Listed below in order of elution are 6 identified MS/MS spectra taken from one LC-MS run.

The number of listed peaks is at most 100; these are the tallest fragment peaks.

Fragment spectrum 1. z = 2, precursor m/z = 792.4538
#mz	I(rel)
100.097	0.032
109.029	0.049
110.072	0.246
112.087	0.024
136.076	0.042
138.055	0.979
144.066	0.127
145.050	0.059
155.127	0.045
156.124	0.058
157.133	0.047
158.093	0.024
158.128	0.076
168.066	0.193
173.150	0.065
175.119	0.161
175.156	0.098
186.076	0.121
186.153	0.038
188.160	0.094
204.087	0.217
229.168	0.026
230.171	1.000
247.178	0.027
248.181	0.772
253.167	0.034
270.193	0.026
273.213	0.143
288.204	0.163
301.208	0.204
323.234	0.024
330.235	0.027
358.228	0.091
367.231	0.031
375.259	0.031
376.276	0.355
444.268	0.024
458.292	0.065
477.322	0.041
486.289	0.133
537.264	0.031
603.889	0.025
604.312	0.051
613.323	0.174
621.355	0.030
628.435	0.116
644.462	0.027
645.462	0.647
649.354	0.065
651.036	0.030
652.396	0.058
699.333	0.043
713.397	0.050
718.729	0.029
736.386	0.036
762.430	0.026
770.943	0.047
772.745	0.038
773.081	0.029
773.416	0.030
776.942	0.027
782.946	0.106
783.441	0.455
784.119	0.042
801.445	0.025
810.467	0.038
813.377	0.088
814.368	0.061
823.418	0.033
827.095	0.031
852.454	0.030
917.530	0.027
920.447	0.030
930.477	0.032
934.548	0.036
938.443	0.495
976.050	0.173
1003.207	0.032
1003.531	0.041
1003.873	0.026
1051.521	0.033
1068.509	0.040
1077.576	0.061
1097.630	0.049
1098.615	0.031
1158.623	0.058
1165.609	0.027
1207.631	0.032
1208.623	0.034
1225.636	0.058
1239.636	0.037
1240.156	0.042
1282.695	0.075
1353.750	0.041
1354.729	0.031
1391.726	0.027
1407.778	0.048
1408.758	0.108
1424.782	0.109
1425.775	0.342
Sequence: (tmt)-AGQYSSDLRK(tmt) with an M+1 precursor, 99%
What each peak is: [(112.087, "imm. R-NH3"), (136.076, "imm. Y"), (230.171, "intact tag"), (273.213, "a1"), (301.208, "b1"), (330.235, "a2"), (358.228, "b2"), (376.276, "y1"), (458.292, "a3"), (486.289, "b3"), (604.312, "b9++"), (621.355, "a4"), (628.435, "y3-NH3"), (645.462, "y3"), (649.354, "b4"), (736.386, "b5"), (782.946, "precursor-H2O++"), (783.441, "precursor-NH3++"), (823.418, "b6"), (917.530, "y6-NH3"), (934.548, "y6"), (938.443, "b7"), (1051.521, "b8"), (1097.630, "y7"), (1207.631, "b9"), (1282.695, "y9")]

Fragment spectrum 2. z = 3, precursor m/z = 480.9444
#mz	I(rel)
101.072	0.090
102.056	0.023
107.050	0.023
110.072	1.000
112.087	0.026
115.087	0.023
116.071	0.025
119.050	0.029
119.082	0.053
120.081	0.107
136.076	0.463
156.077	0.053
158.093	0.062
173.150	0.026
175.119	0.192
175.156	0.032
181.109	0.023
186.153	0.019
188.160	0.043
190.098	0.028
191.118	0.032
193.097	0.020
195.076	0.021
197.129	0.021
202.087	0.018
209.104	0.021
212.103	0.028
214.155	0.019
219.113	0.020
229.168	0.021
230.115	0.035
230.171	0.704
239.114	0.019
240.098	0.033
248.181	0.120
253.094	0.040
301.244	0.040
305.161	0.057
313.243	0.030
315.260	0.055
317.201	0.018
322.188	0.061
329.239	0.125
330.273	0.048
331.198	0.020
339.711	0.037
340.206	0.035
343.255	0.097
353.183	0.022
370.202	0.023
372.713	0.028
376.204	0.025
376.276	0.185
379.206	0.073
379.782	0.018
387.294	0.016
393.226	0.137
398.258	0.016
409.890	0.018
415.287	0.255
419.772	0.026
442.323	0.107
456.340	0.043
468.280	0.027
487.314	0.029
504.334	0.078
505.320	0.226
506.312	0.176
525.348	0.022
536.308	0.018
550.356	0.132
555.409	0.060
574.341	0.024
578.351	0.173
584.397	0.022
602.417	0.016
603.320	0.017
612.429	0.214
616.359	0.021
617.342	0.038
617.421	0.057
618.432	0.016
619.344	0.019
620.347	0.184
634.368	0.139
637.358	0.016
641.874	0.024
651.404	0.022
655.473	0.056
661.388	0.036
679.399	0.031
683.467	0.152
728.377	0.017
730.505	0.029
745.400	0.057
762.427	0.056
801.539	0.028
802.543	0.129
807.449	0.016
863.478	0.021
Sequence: K(tmt)GYTQQLAFR, 90%; alternatively (tmt)-KGYTQQLAFR, 10%
The fragments leave the site open.
What each peak is, assuming the first: [(101.072, "imm. Q"), (112.087, "imm. R-NH3"), (120.081, "imm. F"), (136.076, "imm. Y"), (158.093, "y1-NH3"), (175.119, "y1"), (230.171, "intact tag"), (305.161, "y2-NH3"), (322.188, "y2"), (330.273, "a1"), (331.198, "b4-H2O++"), (340.206, "b4++"), (387.294, "a2"), (393.226, "y3"), (398.258, "b2-NH3"), (415.287, "b2"), (506.312, "y4"), (550.356, "a3"), (578.351, "b3"), (617.342, "y5-NH3"), (634.368, "y5"), (651.404, "a4"), (661.388, "b4-H2O"), (679.399, "b4"), (745.400, "y6-NH3"), (762.427, "y6"), (863.478, "y7")]

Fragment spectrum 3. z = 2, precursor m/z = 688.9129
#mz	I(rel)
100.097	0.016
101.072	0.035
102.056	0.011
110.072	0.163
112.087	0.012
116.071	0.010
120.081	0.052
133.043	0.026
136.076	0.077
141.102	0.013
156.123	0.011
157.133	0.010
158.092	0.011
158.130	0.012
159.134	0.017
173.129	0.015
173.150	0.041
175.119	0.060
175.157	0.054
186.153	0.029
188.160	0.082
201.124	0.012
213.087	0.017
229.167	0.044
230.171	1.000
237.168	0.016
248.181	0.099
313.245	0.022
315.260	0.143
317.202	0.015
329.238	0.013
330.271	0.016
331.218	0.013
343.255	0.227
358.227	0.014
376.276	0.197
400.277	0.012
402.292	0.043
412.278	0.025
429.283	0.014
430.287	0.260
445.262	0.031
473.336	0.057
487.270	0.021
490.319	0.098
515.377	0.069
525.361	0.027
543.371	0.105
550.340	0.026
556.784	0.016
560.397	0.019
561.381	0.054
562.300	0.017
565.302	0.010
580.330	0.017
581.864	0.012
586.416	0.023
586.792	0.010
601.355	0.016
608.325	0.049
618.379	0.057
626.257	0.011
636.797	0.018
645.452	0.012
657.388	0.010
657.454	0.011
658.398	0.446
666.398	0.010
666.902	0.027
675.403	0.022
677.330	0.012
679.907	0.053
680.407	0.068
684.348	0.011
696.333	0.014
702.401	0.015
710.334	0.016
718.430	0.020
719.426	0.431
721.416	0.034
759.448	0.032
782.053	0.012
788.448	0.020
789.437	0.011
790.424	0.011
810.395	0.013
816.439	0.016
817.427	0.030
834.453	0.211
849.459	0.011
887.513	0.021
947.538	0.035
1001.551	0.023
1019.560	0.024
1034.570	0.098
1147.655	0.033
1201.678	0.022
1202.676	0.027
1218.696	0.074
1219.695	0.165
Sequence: (tmt)-LSIN(deam)TQNK(tmt), 99%
What each peak is: [(101.072, "imm. Q"), (173.129, "internal SI-CO"), (201.124, "internal SI"), (230.171, "intact tag"), (315.260, "a1"), (343.255, "b1"), (376.276, "y1"), (402.292, "a2"), (412.278, "b2-H2O"), (430.287, "b2"), (490.319, "y2"), (515.377, "a3"), (525.361, "b3-H2O"), (543.371, "b3"), (601.355, "y3-NH3"), (618.379, "y3"), (658.398, "b4"), (679.907, "precursor-H2O++"), (680.407, "precursor-H2O++ 13C"), (702.401, "y4-NH3"), (719.426, "y4"), (759.448, "b5"), (816.439, "y5-H2O"), (817.427, "y5-NH3"), (834.453, "y5"), (887.513, "b6"), (947.538, "y6"), (1001.551, "b7"), (1034.570, "y7")]

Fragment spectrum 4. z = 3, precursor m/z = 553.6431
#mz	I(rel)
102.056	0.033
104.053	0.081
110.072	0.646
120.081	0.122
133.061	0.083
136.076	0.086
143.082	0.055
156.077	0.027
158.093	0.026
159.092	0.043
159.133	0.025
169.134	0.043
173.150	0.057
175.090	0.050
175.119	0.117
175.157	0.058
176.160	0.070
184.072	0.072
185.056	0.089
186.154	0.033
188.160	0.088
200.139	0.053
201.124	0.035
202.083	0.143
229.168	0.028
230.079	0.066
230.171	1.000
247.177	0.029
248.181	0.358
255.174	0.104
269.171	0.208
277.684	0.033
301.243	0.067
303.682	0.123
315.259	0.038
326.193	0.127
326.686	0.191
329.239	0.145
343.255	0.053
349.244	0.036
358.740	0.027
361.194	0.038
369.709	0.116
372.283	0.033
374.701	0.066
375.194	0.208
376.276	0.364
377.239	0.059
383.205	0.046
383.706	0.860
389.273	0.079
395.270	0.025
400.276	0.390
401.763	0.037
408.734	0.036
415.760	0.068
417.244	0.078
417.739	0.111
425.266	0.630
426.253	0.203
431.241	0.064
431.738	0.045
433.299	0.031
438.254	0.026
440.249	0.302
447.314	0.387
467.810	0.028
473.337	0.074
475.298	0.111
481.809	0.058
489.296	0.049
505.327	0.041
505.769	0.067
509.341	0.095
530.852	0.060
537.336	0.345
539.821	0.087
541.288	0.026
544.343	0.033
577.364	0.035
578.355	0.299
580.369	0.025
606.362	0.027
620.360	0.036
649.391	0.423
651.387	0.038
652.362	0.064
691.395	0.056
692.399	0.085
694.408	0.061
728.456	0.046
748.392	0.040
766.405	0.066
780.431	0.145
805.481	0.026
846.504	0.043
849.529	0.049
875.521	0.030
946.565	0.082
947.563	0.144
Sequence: (tmt)-VAHN(deam)NLMAMAK(tmt), 85%; alternatively (tmt)-VAHNN(deam)LMAMAK(tmt), 15%
The fragments leave the site open.
What each peak is, assuming the first: [(104.053, "imm. M"), (110.072, "imm. H"), (202.083, "internal N(deam)N-CO"), (230.079, "internal N(deam)N"), (230.171, "intact tag"), (269.171, "b3++"), (301.243, "a1"), (326.686, "b4++"), (329.239, "b1"), (372.283, "a2"), (374.701, "b5-H2O++"), (375.194, "b5-NH3++"), (376.276, "y1"), (383.706, "b5++"), (400.276, "b2"), (431.241, "b6-H2O++"), (431.738, "b6-NH3++"), (440.249, "b6++"), (447.314, "y2"), (505.769, "b7++"), (509.341, "a3"), (537.336, "b3"), (541.288, "b8++"), (578.355, "y3"), (649.391, "y4"), (652.362, "b4"), (748.392, "b5-H2O"), (766.405, "b5"), (780.431, "y5")]

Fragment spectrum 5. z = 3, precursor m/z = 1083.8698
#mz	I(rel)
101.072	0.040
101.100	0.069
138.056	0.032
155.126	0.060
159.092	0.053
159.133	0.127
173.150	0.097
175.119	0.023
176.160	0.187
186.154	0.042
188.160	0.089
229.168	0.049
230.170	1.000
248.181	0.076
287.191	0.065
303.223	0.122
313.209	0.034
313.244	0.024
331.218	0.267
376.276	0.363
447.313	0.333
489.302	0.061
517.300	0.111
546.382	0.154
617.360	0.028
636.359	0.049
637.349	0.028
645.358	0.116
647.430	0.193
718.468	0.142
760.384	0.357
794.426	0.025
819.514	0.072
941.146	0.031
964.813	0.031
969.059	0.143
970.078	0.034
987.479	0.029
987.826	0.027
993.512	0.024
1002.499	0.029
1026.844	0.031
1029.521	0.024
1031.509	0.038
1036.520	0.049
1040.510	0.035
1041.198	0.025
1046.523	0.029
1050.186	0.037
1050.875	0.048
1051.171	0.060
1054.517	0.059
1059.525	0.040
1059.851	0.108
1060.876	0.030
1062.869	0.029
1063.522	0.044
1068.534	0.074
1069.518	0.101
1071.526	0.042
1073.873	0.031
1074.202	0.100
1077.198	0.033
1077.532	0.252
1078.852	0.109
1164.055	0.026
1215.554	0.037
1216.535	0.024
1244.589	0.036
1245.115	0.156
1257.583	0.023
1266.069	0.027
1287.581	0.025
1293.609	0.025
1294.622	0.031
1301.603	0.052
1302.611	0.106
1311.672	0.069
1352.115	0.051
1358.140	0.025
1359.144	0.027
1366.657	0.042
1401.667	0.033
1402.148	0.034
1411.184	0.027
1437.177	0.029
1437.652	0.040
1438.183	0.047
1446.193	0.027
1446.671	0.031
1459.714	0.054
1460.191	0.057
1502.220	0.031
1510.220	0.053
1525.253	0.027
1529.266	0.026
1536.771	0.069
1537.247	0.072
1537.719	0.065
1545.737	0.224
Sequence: (tmt)-TWQDCDYK(tmt)DSAQAATGQCTATVAK(tmt), 90%
What each peak is: [(101.072, "imm. Q"), (159.092, "imm. W"), (230.170, "intact tag"), (303.223, "a1"), (331.218, "b1"), (376.276, "y1"), (447.313, "y2"), (489.302, "a2"), (517.300, "b2"), (546.382, "y3"), (617.360, "a3"), (636.359, "internal DYK(tmt)"), (645.358, "b3"), (647.430, "y4"), (718.468, "y5"), (760.384, "b4"), (819.514, "y6"), (1257.583, "b19-H2O++"), (1294.622, "y21-NH3++"), (1402.148, "b22++")]

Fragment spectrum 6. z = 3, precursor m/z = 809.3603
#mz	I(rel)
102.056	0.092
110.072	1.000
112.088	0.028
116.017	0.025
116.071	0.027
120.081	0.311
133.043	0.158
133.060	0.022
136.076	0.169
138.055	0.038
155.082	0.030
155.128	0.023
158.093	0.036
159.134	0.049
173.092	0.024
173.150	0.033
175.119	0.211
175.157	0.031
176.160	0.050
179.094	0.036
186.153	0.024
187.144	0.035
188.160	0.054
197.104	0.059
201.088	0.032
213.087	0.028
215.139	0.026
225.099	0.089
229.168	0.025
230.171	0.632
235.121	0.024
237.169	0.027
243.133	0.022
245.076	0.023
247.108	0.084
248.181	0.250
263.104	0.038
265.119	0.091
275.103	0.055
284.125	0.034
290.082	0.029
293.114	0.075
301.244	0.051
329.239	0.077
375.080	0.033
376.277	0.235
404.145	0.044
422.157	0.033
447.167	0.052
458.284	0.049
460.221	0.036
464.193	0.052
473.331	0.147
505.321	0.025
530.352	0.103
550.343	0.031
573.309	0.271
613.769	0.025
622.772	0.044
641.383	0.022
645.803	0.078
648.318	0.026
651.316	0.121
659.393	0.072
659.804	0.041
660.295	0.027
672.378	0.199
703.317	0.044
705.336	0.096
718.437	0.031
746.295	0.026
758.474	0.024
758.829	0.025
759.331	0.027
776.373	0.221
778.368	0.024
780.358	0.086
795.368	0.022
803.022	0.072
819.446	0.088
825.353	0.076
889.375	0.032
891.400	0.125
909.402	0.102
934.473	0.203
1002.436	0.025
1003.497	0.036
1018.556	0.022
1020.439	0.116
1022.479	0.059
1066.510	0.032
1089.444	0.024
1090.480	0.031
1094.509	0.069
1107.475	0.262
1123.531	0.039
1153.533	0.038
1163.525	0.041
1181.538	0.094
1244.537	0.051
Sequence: (tmt)-VEDVFDC(cam)SHSEDAGAIC(cam)ER with an M+1 precursor, 99%
What each peak is: [(102.056, "imm. E"), (110.072, "imm. H"), (112.088, "imm. R-NH3"), (120.081, "imm. F"), (133.043, "imm. C(cam)"), (158.093, "y1-NH3"), (175.119, "y1"), (197.104, "internal SH-CO"), (225.099, "internal SH"), (230.171, "intact tag"), (245.076, "internal ED"), (263.104, "internal FD"), (290.082, "internal C(cam)E"), (301.244, "a1"), (329.239, "b1"), (447.167, "y3-NH3"), (458.284, "b2"), (464.193, "y3"), (573.309, "b3"), (613.769, "y11-H2O++"), (622.772, "y11++"), (648.318, "y5"), (659.804, "b9++"), (672.378, "b4"), (703.317, "b10++"), (705.336, "y6"), (758.829, "b11-H2O++"), (759.331, "b11-H2O++ 13C"), (776.373, "y7"), (803.022, "precursor-H2O+++"), (819.446, "b5"), (825.353, "b12++"), (889.375, "b14++"), (891.400, "y8"), (934.473, "b6"), (1002.436, "y9-H2O"), (1020.439, "y9"), (1066.510, "a7"), (1094.509, "b7"), (1107.475, "y10"), (1163.525, "b8-H2O"), (1181.538, "b8"), (1244.537, "y11")]

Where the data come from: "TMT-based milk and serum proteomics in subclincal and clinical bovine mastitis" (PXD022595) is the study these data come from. The sample originates from Bos taurus. BCA protein assay; 35 µg protein reduced (DTT), alkylated (IAA), acetone-precipitated, trypsin-digested; TMT sixplex labelling with pooled internal standard; DDA LC-MS/MS on Q Exactive. Cleaved with trypsin. Mass spectrometer: Q Exactive.